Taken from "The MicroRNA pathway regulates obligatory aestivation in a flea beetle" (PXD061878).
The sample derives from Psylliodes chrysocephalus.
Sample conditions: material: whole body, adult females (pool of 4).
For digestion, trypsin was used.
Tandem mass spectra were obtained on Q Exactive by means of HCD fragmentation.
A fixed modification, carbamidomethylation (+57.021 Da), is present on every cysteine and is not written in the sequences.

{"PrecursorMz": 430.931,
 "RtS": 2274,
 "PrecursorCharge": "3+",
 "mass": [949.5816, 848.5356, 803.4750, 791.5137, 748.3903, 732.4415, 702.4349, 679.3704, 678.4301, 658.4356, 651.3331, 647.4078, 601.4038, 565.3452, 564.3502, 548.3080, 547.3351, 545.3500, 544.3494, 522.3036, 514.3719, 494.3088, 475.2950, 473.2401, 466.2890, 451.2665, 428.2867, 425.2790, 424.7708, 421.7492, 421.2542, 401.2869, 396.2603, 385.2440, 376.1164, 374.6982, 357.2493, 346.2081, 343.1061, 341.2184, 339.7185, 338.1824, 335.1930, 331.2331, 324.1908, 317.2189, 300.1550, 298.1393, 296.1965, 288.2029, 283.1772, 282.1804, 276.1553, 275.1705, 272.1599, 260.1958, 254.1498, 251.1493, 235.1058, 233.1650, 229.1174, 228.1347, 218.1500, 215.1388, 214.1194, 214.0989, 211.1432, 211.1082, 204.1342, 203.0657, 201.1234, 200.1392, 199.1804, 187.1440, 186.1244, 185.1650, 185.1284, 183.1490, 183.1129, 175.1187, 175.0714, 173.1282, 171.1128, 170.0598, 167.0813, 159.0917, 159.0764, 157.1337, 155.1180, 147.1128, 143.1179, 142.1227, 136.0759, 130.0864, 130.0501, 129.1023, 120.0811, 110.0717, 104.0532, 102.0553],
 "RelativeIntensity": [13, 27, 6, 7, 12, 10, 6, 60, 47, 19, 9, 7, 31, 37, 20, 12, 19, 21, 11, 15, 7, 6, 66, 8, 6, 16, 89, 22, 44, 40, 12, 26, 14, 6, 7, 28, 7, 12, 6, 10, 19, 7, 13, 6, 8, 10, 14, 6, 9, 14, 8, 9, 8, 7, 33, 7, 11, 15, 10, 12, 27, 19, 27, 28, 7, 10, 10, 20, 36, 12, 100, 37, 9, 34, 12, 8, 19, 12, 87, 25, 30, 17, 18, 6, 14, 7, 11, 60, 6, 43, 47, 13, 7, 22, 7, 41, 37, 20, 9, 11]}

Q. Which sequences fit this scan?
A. EVITGILHPIAK - 99%

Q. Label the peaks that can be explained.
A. 102.0553 [a1] | 110.0717 [immonium H] | 129.1023 [y1-H2O] | 130.0864 [y1-NH3] | 147.1128 [y1] | 200.1392 [y2-H2O] | 201.1234 [a2] | 211.1082 [b2-H2O] | 218.1500 [y2] | 229.1174 [b2] | 254.1498 [internal ITG-H2O] | 272.1599 [internal ITG] | 282.1804 [internal PIA] | 283.1772 [y5++] | 324.1908 [b3-H2O] | 331.2331 [y3] | 339.7185 [y6++] | 385.2440 [internal ITGI] | 396.2603 [y7++] | 421.2542 [internal GILH] | 424.7708 [y8++] | 428.2867 [y4] | 466.2890 [y9-H2O++] | 475.2950 [y9++] | 565.3452 [y5] | 678.4301 [y6] | 791.5137 [y7] | 848.5356 [y8] | 949.5816 [y9]